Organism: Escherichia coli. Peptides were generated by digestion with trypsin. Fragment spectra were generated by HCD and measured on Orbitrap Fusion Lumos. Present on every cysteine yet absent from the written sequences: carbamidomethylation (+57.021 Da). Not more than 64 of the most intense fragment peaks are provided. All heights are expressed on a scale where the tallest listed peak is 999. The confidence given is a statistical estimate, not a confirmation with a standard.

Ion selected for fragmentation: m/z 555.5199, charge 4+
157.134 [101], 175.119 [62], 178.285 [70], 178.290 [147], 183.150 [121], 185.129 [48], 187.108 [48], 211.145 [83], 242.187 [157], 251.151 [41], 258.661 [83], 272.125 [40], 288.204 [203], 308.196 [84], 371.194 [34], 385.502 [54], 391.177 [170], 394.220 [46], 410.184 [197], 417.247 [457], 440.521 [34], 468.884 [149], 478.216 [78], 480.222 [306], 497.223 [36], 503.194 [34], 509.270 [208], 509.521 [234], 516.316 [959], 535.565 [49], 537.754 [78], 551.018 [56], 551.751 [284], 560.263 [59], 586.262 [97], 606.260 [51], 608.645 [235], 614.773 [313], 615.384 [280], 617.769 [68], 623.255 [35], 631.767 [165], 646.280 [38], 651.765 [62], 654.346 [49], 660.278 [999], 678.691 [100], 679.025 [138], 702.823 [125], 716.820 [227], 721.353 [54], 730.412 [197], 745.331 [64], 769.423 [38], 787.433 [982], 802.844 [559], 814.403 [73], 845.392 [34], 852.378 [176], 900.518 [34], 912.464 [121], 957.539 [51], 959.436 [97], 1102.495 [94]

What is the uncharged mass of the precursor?
Subtract 1.00728 from the m/z and multiply the result by 4: 2218.050 Da.

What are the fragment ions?
mz,ion
175.12,y1
288.20,y2
417.25,y3
516.32,y4
258.66,y4 2+
615.38,y5
308.20,y5 2+
730.41,y6
787.43,y7
394.22,y7 2+
900.52,y8
957.54,y9
251.15,b2
845.39,b7
959.44,b8
480.22,b8 2+
1102.50,b9
551.75,b9 2+
631.77,b10 2+
660.28,b11 2+
440.52,b11 3+
716.82,b12 2+
478.22,b12 3+
745.33,b13 2+
497.22,b13 3+
802.84,b14 2+
535.57,b14 3+
852.38,b15 2+
769.42,y7-H2O
623.26,b10-NH3 2+
651.77,b11-NH3 2+
551.02,p-H2O 4+
272.13,int GDV
371.19,int GDVV

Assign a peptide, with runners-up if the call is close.
LHVHDENNE[+14.0157]CGIGDVVEIR
Conf.: 90%

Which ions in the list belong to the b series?
b2, b7, b8, b9, b10, b11, b12, b13, b14 and b15.

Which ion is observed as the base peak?
The peak at m/z 660.278 comes from b11 2+, that is, the first 11 residues (LHVHDENNECG), charge 2+.

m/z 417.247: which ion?
The ion y3 accounts for m/z 417.247: the last 3 residues (EIR), charge 1+.